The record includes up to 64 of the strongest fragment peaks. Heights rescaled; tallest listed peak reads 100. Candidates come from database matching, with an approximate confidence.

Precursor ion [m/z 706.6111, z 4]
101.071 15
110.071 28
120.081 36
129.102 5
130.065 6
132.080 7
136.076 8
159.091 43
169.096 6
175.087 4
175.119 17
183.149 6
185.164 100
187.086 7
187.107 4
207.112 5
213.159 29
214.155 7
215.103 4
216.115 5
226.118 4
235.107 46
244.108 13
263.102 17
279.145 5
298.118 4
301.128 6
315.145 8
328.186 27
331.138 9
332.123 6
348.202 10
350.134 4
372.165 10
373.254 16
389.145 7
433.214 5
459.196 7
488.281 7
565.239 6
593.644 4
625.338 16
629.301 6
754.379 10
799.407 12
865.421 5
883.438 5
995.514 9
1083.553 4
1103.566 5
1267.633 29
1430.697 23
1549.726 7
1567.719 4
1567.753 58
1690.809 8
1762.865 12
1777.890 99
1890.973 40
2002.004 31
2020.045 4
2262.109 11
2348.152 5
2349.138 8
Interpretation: IVDFSGWQLPLHYGSQIQEHDVVR (tentative); IVDFSGWQLPIHYGSQIQEHDVVR (tentative)
Measured neutral mass: 2822.415 Da
Ions assigned (best match): imm Q at 101.071; imm H at 110.071; imm F at 120.081; imm Y at 136.076; imm W at 159.091; y1 at 175.119; a2 at 185.164; int VD-28 at 187.107; int FS-28 at 207.112; b2 at 213.159; int VD at 215.103; int FS at 235.107; int GW at 244.108; int DF at 263.102; int HY at 301.128; int WQ at 315.145; b3 at 328.186; int SGW at 331.138; int DFS-18 at 332.123; int PLH at 348.202; int DFS at 350.134; int GWQ at 372.165; y3 at 373.254; y7-17(2+) at 433.214; int SGWQ at 459.196; y4 at 488.281; y5 at 625.338; y6 at 754.379; y7-17 at 865.421; y8 at 995.514; y11 at 1267.633; y12 at 1430.697; y13 at 1567.753; y15 at 1777.890; y16 at 1890.973; y17-17 at 2002.004; y19 at 2262.109

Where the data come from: The peptides come from proteins digested with trypsin. Instrument of acquisition: Q Exactive. Where isotope peaks gave a fragment's charge, it was converted to its singly charged m/z.